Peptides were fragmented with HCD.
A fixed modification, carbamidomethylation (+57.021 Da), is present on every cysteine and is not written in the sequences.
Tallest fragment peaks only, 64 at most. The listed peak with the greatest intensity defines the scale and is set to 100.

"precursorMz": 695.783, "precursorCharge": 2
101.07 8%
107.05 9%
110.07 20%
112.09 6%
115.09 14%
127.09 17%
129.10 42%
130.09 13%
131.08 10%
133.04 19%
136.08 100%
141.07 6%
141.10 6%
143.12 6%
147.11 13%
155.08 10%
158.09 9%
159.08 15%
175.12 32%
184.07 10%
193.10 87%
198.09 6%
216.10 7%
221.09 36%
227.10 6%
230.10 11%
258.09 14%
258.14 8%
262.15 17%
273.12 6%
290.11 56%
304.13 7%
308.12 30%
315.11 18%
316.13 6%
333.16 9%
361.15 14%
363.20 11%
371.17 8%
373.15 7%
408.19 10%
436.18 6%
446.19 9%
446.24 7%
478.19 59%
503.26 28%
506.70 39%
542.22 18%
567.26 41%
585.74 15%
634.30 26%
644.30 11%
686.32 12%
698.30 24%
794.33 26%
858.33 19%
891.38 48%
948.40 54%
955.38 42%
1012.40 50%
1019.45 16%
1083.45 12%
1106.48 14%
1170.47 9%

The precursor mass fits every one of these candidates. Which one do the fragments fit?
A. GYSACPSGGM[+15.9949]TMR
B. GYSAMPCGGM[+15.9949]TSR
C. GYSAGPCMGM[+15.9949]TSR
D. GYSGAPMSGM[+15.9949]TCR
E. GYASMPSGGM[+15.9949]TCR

C, peptide GYSAGPCMGM[+15.9949]TSR. Matches among the b and y ions: 9 for A, 12 for B, 17 for C, 11 for D and 7 for E.

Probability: 0.98
Fragment assignments:
112.09	Imm-R-17
127.09	int(GP-28)
131.08	int(SA-28)
133.04	Imm-C(cam)
136.08	Imm-Y
141.07	int(SA-18)
155.08	int(GP)
158.09	y1-17
159.08	int(SA)
175.12	y1
193.10	a2
198.09	int(SAG-18)
216.10	int(SAG)
221.09	b2
230.10	int(PC-28)
258.09	int(PC)
262.15	y2
290.11	b3-18
308.12	b3
315.11	int(GPC)
361.15	b4-18
363.20	y3
408.19	a5
436.18	b5
446.19	y8-64^2
446.24	y4-64
478.19	y8^2
503.26	y5-64
506.70	y9^2
542.22	y10^2
567.26	y5
585.74	y11^2
634.30	y6-64
698.30	y6
794.33	y7-64
858.33	y7
891.38	y8-64
948.40	y9-64
955.38	y8
1012.40	y9
1019.45	y10-64
1083.45	y10
1106.48	y11-64
1170.47	y11